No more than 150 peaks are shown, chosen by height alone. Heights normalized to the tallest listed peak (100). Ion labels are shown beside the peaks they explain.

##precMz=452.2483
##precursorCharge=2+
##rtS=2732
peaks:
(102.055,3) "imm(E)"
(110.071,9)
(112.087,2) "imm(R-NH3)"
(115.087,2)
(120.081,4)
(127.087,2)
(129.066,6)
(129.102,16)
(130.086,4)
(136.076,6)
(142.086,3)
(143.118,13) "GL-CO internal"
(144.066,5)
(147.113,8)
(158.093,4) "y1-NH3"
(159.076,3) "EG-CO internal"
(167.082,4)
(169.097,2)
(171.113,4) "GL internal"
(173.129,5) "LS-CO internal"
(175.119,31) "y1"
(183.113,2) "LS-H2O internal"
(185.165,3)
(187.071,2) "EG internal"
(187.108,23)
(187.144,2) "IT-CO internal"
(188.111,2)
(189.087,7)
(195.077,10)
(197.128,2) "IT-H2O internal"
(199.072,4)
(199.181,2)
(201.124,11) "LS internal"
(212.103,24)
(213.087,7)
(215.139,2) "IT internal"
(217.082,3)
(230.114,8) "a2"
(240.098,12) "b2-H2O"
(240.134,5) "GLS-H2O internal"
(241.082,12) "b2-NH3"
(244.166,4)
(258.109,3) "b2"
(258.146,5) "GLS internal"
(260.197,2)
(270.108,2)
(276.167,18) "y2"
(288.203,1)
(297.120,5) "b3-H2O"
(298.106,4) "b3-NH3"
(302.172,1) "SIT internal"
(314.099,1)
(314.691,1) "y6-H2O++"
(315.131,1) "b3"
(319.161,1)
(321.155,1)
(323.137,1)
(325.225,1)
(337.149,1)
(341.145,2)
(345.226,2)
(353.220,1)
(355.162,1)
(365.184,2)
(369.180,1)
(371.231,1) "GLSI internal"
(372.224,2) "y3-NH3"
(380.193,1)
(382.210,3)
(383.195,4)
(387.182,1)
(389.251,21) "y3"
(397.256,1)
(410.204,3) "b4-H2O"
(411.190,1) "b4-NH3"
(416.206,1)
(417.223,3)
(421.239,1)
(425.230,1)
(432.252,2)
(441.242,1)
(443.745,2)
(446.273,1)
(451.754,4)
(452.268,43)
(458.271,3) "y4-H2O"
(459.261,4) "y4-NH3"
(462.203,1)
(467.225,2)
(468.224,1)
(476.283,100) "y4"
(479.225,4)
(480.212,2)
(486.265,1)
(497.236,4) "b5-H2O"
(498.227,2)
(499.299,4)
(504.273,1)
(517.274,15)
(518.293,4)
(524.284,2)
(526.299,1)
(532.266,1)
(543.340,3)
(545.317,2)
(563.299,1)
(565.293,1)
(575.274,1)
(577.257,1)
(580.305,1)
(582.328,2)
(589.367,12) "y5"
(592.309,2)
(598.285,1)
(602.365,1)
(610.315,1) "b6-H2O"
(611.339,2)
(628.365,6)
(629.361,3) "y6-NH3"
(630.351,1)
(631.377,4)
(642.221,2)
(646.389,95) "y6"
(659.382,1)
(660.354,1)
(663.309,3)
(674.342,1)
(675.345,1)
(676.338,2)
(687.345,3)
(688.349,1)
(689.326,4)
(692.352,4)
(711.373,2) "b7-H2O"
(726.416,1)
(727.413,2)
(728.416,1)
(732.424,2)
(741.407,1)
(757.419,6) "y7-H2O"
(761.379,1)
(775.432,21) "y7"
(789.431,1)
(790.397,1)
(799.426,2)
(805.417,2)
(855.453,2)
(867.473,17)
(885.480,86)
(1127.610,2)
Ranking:
  QEGLSITR	0.99
Formula: C37H66N12O14; Share of listed intensity explained: 49%; Cleavages seen: 7 of 7; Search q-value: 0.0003; Measured neutral mass: 902.482 Da

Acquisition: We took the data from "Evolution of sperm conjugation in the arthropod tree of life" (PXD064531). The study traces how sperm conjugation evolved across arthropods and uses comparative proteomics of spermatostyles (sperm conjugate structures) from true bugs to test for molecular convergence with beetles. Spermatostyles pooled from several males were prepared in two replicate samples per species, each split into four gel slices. Conditions of this sample: organism: Cuerna striata; material: spermatostyles (pooled from several males); extract: SDS-PAGE gel slice, in-gel tryptic digest; fraction: gel slice 4. The proteins had been digested by trypsin. MS instrument: Orbitrap Fusion Lumos.